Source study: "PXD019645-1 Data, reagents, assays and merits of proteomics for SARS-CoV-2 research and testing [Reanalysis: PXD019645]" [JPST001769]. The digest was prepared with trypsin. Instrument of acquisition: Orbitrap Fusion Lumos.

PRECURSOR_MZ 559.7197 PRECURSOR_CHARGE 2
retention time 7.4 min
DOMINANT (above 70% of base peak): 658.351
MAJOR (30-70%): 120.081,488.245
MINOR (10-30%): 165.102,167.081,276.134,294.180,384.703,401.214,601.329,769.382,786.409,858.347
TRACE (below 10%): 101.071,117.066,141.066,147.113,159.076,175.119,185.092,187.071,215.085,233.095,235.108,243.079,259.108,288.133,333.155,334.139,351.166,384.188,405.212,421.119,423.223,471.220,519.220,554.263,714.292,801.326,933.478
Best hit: EMGSC[Carbamidomethyl]MEFK
Est. probability: 99%
PTMs: carbamidomethylation on C5; Monoisotopic mass: 1117.4242 Da; Mass error: +0.5 ppm; Matched intensity: 27%; Cleavages seen: 7 of 8; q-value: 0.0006; Neutral mass: 1117.425 Da; Order not fixed by the main ion series: E1-M2
Fragment matches: 120.081 [immonium F], 147.113 [y1], 233.095 [a2], 243.079 [b2-H2O], 294.180 [y2], 405.212 [y3-H2O], 421.119 [C[Carbamidomethyl]ME internal], 423.223 [y3], 554.263 [y4], 714.292 [y5], 801.326 [y6], 858.347 [y7]